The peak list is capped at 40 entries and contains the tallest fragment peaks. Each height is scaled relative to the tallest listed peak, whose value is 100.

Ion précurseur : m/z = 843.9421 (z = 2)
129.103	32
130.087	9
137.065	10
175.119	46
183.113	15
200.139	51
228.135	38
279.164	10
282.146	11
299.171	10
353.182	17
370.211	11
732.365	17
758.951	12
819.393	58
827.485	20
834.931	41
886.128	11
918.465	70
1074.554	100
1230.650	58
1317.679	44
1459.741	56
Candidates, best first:
1. QVAASGVGVVSGAASGVDR [0.99]
Modified residues: none
Precursor error: -0.0 ppm
Cleavages seen: 9 of 18
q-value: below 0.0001
From protein: DNA topoisomerase 1 (topA, Q1D812)
Position in protein: 155-173
Precursor neutral mass: 1685.870 Da
Residues whose order the peaks leave open: Q1-V2, G6-V7, G8-V9, G12-D18
Annotated peaks:
129.103	32 "?"
130.087	9 "?"
137.065	10 "?"
175.119	46 "y1"
183.113	15 "?"
200.139	51 "a2"
228.135	38 "b2"
279.164	10 "?"
282.146	11 "b3-17"
299.171	10 "b3"
353.182	17 "b4-17"
370.211	11 "b4"
732.365	17 "y8"
758.951	12 "?"
819.393	58 "y9"
827.485	20 "?"
834.931	41 "precursor-18^2"
886.128	11 "?"
918.465	70 "y10"
1074.554	100 "y12"
1230.650	58 "y14"
1317.679	44 "y15"
1459.741	56 "y17"

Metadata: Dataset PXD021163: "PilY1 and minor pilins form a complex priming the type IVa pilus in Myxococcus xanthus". Sampled organism(s): Myxococcus xanthus DK 1622. Recorded for this sample: strain: DK1622 derivative. The peptides result from digestion with trypsin. Acquisition instrument: Q Exactive.